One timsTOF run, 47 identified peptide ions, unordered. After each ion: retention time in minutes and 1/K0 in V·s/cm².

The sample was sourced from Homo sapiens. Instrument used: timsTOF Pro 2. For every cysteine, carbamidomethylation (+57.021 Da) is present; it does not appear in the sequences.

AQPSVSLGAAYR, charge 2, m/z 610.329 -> 1/K0 0.935, RT 51.4 min
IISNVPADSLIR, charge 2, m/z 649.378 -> 1/K0 0.978, RT 64.6 min
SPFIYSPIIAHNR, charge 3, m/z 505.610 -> 1/K0 0.857, RT 63.2 min
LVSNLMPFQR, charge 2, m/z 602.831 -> 1/K0 0.931, RT 69.0 min
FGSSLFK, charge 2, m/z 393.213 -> 1/K0 0.745, RT 54.6 min
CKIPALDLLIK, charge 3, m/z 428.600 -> 1/K0 0.803, RT 78.4 min
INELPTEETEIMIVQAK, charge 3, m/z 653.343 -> 1/K0 0.921, RT 79.1 min
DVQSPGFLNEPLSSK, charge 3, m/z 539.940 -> 1/K0 0.784, RT 69.1 min
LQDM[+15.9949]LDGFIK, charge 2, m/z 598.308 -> 1/K0 0.941, RT 66.4 min
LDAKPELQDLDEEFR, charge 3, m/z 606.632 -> 1/K0 0.861, RT 71.1 min
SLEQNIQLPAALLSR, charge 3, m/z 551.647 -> 1/K0 0.873, RT 85.3 min
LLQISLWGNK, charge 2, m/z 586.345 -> 1/K0 0.925, RT 79.3 min
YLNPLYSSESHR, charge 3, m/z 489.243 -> 1/K0 0.846, RT 47.6 min
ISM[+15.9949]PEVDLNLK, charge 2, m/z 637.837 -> 1/K0 0.958, RT 63.1 min
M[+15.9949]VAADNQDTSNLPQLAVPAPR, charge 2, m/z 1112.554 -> 1/K0 1.212, RT 69.6 min
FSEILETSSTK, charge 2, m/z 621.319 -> 1/K0 0.949, RT 52.3 min
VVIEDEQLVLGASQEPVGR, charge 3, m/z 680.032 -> 1/K0 0.998, RT 75.4 min
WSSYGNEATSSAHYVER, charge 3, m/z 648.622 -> 1/K0 0.962, RT 47.1 min
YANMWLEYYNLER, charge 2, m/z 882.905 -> 1/K0 1.113, RT 84.9 min
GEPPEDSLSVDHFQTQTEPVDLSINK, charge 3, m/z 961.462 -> 1/K0 1.040, RT 74.3 min
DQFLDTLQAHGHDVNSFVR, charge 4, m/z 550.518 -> 1/K0 0.893, RT 71.7 min
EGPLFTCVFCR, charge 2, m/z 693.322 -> 1/K0 0.989, RT 78.0 min
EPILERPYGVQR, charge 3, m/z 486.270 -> 1/K0 0.838, RT 48.1 min
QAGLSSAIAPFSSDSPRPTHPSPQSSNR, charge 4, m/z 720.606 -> 1/K0 0.962, RT 56.2 min
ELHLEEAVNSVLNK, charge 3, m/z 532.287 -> 1/K0 0.856, RT 72.9 min
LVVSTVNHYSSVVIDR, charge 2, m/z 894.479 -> 1/K0 1.177, RT 61.1 min
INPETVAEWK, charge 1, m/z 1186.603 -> 1/K0 1.422, RT 59.3 min
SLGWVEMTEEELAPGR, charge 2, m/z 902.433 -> 1/K0 1.118, RT 86.3 min
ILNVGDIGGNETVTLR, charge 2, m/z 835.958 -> 1/K0 1.099, RT 74.2 min
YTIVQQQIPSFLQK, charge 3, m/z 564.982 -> 1/K0 0.857, RT 78.3 min
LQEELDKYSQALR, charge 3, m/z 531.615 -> 1/K0 0.850, RT 57.6 min
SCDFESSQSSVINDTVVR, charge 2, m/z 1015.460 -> 1/K0 1.192, RT 62.6 min
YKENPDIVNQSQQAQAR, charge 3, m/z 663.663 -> 1/K0 0.899, RT 36.0 min
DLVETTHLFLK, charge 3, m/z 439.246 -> 1/K0 0.802, RT 73.7 min
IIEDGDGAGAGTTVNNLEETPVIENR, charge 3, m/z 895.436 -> 1/K0 1.022, RT 69.8 min
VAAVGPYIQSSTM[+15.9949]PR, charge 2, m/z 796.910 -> 1/K0 1.079, RT 54.1 min
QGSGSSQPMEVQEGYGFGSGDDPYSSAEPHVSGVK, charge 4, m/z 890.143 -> 1/K0 1.077, RT 67.2 min
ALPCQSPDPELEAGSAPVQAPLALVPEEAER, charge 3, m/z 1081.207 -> 1/K0 1.154, RT 88.4 min
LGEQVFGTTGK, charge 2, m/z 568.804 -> 1/K0 0.905, RT 51.0 min
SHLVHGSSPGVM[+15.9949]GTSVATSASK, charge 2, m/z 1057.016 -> 1/K0 1.220, RT 32.4 min
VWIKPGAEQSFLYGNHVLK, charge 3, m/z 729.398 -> 1/K0 1.058, RT 68.5 min
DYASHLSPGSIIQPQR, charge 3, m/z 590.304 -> 1/K0 0.916, RT 61.1 min
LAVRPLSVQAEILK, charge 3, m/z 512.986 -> 1/K0 0.873, RT 68.2 min
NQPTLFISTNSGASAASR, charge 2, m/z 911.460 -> 1/K0 1.129, RT 60.0 min
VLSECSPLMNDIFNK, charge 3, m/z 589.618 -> 1/K0 0.869, RT 81.2 min
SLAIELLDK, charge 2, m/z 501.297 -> 1/K0 0.856, RT 71.5 min
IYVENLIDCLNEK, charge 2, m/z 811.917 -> 1/K0 1.102, RT 83.5 min